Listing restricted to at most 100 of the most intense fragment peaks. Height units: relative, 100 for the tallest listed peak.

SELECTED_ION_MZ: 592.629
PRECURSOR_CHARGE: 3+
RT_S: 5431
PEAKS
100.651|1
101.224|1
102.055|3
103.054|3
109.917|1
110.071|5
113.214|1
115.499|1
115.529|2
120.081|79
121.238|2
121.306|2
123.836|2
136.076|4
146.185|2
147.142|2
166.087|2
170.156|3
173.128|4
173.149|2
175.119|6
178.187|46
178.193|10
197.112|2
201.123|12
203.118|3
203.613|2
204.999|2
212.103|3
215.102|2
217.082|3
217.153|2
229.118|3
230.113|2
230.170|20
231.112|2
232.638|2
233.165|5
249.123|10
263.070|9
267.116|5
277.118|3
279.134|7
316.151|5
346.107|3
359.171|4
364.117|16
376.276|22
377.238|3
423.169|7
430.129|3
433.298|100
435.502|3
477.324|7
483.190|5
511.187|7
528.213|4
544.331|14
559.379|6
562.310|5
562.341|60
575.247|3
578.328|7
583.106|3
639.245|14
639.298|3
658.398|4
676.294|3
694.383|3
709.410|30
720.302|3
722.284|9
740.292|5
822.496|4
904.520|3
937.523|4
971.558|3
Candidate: TDM[Oxidation]FQTVDLFEGK[TMT6plex]
P(correct): 99%
PTMs: oxidation on M3 and a TMT 6/10/11-plex tag on K13; Elemental formula: C76[13C]4H123N16[15N]O26S; Explained intensity: 71%; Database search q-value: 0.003; From protein: Transgelin (TAGLN, Q01995); Protein positions: 109-121; Taxon: Homo sapiens; Observed mass: 1774.865 Da
Identified fragments: imm(E) at 102.055, imm(F) at 120.081, int. TV-CO at 173.128, int. TV at 201.123, int. QT-H2O at 212.103, int. VD at 215.102, b2 at 217.082, y2++ at 217.153, int. DL at 229.118, int. QT at 230.113, whole tag at 230.170, int. FE-CO at 249.123, int. DM[Oxidation] at 263.070, int. FE at 277.118, int. TVD at 316.151, b3-H2O at 346.107, b3 at 364.117, y1 at 376.276, int. M[Oxidation]FQ at 423.169, y2 at 433.298, a4 at 483.190, b4 at 511.187, y3-H2O at 544.331, y3 at 562.341, b5-CH4SO at 575.247, b5 at 639.245, b6-CH4SO at 676.294, y4 at 709.410, b6-H2O at 722.284, b6 at 740.292, y5 at 822.496, y6 at 937.523

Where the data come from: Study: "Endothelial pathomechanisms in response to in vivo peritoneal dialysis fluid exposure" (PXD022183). The sample was prepared from Homo sapiens. Proteins were subjected to digestion with trypsin. Fragmentation: HCD; instrument: Q Exactive.